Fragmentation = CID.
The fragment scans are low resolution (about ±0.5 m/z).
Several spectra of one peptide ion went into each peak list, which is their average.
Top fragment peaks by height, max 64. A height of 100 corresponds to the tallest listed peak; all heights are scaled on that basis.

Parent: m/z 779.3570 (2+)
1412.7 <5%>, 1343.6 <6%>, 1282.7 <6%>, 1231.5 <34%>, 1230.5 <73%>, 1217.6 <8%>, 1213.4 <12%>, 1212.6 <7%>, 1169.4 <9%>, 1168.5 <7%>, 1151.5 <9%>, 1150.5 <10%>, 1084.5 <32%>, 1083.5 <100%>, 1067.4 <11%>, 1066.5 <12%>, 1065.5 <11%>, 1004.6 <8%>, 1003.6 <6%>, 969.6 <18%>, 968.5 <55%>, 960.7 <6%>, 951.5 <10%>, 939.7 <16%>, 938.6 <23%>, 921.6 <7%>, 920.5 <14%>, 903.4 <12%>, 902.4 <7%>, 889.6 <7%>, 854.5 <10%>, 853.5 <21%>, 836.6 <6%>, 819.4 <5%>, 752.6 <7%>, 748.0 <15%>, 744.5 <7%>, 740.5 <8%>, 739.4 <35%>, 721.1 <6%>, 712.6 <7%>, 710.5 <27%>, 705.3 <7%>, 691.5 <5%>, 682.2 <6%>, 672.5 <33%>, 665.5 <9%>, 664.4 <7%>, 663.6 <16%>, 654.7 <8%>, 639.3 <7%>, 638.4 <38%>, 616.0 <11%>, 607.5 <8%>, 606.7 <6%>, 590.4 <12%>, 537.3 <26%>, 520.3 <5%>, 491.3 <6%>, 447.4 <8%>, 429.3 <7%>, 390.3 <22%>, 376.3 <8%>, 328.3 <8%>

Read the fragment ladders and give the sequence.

With m/z 779.3570 and charge 2+, the precursor has a neutral mass of 1556.699 Da.

From the C-terminus, the y series, with water plus one proton (19.018) as its origin:
y ion 390.3: +371.3 = a gap of unknown composition
y ion 537.3: +147.0 = F
y ion 638.4: +101.1 = T
y ion 739.4: +101.0 = T
y ion 853.5: +114.1 = N
y ion 968.5: +115.0 = D
y ion 1083.5: +115.0 = D
y ion 1230.5: +147.0 = F
y ion 1343.6: +113.1 = L/I
Mass difference, last y ion to MH+: 214.1 = possibly D + V, or L/I + T

The b series goes from the N-terminus, and its starting value is a proton (1.007):
b ion 328.3: +327.3 = a gap of unknown composition
b ion 590.4: +262.1 = possibly D + F, or D + M(+15.99), or M + M, or V + Y
b ion 705.3: +114.9 = D
b ion 819.4: +114.1 = N
b ion 920.5: +101.1 = T
b ion 1168.5: +248.0 = possibly F + T, or M(+15.99) + T
b ion 1282.7: +114.2 = N
Whole peptide (MH+, less water) minus the last b ion: 257.0 = possibly A + W, or E + K/Q, or R + T

Sequence with mass gaps: [214.1 Da]LFDDNTTFN[257.0 Da]. Mass does not tell L from I, so L stands for either.

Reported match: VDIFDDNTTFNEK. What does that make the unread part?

214.1: VD, 214.095 by calculation
257.0: EK, 257.138 by calculation
Whole peptide: calculated 1556.699 Da, measured 1556.699.

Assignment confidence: very high
Assigned peaks: b3 = 328.3 | y3 = 390.3 | a4 = 447.4 | y4-NH3 = 520.3 | y4 = 537.3 | b5 = 590.4 | y10++ = 616.0 | y5 = 638.4 | y5 isotope = 639.3 | y11-H2O++ = 663.6 | y11++ = 672.5 | b6 = 705.3 | y6 = 739.4 | y6 isotope = 740.5 | b7 = 819.4 | y7 = 853.5 | y7 isotope = 854.5 | b8-H2O = 902.4 | b8-NH3 = 903.4 | b8 = 920.5 | b8 isotope = 921.6 | y8-NH3 = 951.5 | y8 = 968.5 | y8 isotope = 969.6 | b9-H2O = 1003.6 | b9-NH3 = 1004.6 | y9-H2O = 1065.5 | y9-NH3 = 1066.5 | y9 = 1083.5 | y9 isotope = 1084.5 | b10-H2O = 1150.5 | b10 = 1168.5 | y10-H2O = 1212.6 | y10 = 1230.5 | y10 isotope = 1231.5 | b11 = 1282.7 | y11 = 1343.6